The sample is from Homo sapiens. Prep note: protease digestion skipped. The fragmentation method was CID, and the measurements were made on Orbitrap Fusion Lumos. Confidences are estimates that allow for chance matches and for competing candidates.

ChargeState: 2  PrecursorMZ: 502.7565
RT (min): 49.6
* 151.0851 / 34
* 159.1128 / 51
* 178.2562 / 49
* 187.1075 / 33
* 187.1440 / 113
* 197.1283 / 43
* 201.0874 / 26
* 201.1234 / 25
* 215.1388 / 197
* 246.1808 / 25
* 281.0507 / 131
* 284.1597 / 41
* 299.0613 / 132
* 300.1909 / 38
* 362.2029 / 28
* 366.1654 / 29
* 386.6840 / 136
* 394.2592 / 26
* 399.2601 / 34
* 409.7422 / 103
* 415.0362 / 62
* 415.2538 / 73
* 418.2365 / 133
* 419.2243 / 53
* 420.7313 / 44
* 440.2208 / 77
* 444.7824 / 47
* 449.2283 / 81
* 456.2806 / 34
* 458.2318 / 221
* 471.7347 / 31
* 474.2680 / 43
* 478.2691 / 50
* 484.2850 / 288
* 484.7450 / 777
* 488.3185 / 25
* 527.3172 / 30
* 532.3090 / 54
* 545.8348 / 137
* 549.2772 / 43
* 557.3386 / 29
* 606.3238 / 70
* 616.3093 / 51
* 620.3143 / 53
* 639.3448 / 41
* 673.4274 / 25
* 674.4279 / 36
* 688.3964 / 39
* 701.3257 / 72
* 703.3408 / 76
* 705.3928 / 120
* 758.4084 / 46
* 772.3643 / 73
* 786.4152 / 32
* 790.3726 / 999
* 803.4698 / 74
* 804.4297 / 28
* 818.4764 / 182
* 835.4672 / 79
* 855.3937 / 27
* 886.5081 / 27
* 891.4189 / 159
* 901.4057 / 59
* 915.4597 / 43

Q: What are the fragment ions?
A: y3 +FEA at 366.1654, y5 +IH at 616.3093, y6 +S at 703.3408, y7 +S at 790.3726, y8 +T at 891.4189, b2 +IT at 215.1388, b6 at 639.3448, b7 +F at 786.4152, b8 +E at 915.4597, b8 2+ at 458.2318, y2-H2O at 201.0874, y7-H2O at 772.3643, y7-H2O 2+ at 386.6840, b2-H2O at 197.1283, b3-H2O at 284.1597, b8-H2O 2+ at 449.2283, a2 at 187.1440, internal SI at 201.1234

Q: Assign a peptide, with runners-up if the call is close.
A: ITSSIHFEA
How sure: 0.99
Another precursor seems to contribute: AVFGVIGSQK (2+, m/z 503.29): y3 at 362.2029, y4 at 419.2243, b5 at 474.2680, y5 at 532.3090, y7 at 688.3964, y8 at 835.4672